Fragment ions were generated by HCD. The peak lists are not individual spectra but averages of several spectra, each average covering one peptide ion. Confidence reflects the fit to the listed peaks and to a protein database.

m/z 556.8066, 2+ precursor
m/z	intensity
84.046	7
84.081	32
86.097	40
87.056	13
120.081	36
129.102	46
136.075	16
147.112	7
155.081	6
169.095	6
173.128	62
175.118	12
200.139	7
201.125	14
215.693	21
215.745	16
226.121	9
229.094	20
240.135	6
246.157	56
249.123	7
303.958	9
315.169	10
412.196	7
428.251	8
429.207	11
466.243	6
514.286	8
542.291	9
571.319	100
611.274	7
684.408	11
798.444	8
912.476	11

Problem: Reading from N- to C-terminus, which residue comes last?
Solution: R = arginine.

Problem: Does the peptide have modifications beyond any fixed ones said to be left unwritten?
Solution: No.

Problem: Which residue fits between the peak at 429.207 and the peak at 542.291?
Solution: It works out to 113.084, which fits leucine or isoleucine (L/I) (residue mass 113.084).

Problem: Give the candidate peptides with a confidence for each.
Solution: SINNIPLDAR (confident)

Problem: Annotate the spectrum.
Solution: 86.10 [imm. L/I]; 87.06 [imm. N]; 173.13 [a2]; 175.12 [y1]; 201.13 [b2]; 229.09 [int NN]; 246.16 [y2]; 315.17 [b3]; 429.21 [b4]; 542.29 [b5]; 571.32 [y5]; 684.41 [y6]; 798.44 [y7]; 912.48 [y8]

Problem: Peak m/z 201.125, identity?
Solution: Ion b2 is the peak at m/z 201.125: the first 2 residues (SI), charge 1+.